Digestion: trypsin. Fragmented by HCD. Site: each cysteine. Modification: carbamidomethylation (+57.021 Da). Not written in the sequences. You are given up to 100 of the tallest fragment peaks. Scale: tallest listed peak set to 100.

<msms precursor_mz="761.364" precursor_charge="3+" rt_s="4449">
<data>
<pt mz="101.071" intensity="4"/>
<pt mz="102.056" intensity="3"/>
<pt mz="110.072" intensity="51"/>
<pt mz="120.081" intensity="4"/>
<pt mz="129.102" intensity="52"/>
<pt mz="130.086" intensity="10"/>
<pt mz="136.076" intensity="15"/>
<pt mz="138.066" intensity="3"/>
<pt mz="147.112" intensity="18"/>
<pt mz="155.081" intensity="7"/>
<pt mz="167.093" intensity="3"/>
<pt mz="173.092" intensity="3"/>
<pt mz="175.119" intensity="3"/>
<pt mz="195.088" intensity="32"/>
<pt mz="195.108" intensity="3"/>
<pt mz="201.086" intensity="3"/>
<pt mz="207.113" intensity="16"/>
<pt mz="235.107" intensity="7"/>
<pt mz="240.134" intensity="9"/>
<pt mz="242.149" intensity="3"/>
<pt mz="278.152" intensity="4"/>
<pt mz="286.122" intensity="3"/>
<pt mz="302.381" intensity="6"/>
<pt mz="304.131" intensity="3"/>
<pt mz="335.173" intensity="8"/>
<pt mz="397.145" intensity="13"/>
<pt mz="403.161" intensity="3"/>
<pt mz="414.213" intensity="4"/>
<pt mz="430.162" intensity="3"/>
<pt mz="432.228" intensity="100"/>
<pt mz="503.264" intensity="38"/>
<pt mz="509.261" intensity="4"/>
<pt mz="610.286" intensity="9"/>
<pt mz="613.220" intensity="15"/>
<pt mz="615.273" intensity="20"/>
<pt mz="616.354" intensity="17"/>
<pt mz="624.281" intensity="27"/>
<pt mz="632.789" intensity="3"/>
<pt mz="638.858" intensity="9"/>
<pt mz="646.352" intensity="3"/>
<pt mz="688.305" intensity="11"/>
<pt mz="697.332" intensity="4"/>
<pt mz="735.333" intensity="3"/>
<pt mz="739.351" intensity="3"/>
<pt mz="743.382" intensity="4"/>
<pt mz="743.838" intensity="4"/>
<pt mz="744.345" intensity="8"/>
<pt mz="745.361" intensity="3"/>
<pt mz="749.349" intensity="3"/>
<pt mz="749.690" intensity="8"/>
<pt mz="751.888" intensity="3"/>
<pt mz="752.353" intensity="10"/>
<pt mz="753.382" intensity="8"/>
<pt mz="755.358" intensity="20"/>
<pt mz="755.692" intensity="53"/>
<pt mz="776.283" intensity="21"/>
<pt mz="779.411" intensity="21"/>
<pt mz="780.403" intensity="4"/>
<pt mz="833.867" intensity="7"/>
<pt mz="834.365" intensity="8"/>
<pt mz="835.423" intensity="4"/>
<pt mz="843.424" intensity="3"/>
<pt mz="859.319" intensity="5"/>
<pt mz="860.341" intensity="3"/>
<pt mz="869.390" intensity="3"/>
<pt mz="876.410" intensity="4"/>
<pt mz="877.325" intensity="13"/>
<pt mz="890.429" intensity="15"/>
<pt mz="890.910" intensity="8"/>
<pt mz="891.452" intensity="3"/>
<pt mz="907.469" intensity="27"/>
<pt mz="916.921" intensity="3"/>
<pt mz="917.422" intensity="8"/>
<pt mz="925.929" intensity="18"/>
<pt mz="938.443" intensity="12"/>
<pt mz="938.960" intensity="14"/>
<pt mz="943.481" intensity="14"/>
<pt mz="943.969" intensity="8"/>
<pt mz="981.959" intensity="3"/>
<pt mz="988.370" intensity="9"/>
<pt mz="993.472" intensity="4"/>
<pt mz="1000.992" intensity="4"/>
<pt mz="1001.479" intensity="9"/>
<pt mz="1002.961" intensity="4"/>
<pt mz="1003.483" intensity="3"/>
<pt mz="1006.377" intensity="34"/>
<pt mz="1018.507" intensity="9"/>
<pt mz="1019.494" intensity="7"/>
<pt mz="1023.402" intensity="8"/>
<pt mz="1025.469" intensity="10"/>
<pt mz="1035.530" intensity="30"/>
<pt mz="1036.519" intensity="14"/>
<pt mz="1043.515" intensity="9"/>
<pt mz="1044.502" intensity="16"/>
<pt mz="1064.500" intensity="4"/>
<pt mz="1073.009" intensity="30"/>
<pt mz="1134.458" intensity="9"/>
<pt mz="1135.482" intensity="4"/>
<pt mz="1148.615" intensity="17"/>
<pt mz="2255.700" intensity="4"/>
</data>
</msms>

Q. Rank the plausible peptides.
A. HGSDSEYTEKLQQYIAPGMK - 99%

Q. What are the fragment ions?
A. Imm-Q 101.071, Imm-E 102.056, Imm-H 110.072, y1-H2O+ 129.102, y1-NH3+ 130.086, Imm-Y 136.076, y1+ 147.112, PG internal 155.081, a2+ 167.093, b2+ 195.088, LQ internal 242.149, y2+ 278.152, PGM internal 286.122, y3+ 335.173, b4+ 397.145, y4-H2O+ 414.213, b8-H2O++ 430.162, y4+ 432.228, y5+ 503.264, b6+ 613.220, b11-H2O++ 615.273, y6+ 616.354, b11++ 624.281, y11++ 638.858, b12++ 688.305, b13-NH3++ 743.838, parent-H2O+++ 755.358, parent-NH3+++ 755.692, b7+ 776.283, y7+ 779.411, b14++ 833.867, b14++ M+1 834.365, y14++ 835.423, b8-H2O+ 859.319, b8+ 877.325, y15-NH3++ 891.452, y8+ 907.469, b16-H2O++ 916.921, b16-NH3++ 917.422, b16++ 925.929, y16++ 943.481, b9-H2O+ 988.370, y17++ 1000.992, b18++ 1002.961, b9+ 1006.377, y9-NH3+ 1018.507, y9+ 1035.530, y18++ 1044.502, y19-NH3++ 1064.500, y19++ 1073.009, b10+ 1134.458, y10+ 1148.615

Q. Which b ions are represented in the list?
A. b2, b4, b6, b7, b8, b9, b10, b11, b12, b14, b16 and b18.

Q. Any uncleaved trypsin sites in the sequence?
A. Yes; the enzyme missed 1, after K10.

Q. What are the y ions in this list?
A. y1, y2, y3, y4, y5, y6, y7, y8, y9, y10, y11, y14, y16, y17, y18 and y19.